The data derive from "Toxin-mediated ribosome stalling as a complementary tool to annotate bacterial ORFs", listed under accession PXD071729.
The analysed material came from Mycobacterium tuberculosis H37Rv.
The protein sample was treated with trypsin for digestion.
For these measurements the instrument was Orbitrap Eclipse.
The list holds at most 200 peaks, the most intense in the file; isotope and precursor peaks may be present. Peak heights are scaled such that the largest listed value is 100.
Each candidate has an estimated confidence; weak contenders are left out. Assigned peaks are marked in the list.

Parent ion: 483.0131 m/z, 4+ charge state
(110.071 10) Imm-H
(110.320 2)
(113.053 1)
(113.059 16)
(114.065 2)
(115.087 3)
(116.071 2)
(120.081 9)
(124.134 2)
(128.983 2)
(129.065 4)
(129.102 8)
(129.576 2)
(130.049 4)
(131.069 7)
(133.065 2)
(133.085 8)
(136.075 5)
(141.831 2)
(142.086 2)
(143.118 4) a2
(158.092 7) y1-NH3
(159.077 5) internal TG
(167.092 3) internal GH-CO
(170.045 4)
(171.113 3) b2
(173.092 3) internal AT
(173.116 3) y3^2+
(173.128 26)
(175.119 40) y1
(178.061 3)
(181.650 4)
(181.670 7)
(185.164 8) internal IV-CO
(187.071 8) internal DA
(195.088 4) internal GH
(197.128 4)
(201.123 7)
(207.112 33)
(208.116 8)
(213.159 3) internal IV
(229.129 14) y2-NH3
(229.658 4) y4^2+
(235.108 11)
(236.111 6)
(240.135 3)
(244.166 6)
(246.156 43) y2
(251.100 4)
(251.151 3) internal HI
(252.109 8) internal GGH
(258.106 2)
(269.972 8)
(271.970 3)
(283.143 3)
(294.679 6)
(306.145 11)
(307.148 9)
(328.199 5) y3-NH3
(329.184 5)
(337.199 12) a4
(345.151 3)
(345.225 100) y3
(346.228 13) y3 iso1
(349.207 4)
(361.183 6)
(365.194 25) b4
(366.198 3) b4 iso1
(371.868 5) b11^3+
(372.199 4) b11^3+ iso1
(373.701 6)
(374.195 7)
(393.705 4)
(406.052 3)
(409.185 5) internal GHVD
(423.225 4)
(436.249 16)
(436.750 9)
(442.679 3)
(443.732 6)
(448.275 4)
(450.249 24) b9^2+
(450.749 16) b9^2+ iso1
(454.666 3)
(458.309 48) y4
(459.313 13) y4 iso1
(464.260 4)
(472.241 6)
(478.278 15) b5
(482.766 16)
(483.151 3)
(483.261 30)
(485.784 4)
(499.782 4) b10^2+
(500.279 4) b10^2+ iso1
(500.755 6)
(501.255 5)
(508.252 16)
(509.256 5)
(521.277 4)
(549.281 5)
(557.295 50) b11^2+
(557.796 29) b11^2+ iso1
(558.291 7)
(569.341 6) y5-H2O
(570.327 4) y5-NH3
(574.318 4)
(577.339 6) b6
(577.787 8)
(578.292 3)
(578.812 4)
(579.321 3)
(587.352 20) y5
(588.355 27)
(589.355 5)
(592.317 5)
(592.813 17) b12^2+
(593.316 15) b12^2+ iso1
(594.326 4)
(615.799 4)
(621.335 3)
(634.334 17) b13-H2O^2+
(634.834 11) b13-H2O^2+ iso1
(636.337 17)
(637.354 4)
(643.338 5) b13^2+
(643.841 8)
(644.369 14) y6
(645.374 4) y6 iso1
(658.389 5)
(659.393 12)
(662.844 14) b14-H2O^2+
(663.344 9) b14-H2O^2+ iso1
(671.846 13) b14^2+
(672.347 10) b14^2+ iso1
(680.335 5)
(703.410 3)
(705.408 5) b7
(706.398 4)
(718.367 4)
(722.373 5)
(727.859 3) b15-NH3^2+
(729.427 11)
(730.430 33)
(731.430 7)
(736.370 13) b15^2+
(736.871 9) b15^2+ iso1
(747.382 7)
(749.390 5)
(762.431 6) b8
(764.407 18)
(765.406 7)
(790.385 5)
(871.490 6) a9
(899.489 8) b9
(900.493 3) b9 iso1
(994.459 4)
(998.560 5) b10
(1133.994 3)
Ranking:
1. LGGHIVQGHVDATGEIVAR | 0.99
Calculated mass: 1928.0228 Da; Precursor error: +0.3 ppm; Share of listed intensity explained: 53%; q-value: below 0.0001; Protein match: Riboflavin synthase (ribE, P9WK35); Position in protein: 94-112; Organism: Mycobacterium tuberculosis